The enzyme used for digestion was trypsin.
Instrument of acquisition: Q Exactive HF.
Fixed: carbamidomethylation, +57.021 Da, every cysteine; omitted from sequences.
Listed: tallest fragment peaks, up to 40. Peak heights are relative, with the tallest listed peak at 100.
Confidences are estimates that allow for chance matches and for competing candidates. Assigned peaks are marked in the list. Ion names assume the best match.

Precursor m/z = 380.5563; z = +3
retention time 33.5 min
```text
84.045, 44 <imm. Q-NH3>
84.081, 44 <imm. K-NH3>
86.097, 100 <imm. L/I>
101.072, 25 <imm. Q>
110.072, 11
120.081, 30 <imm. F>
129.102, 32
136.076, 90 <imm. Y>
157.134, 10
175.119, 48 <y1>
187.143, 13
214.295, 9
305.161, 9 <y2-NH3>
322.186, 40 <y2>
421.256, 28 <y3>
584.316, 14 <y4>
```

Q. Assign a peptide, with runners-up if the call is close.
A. KLVSQYVFR
Match confidence: firm
Alternatives: none close

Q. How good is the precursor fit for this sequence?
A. The computed m/z is 380.5572; the error is therefore -2.5 ppm.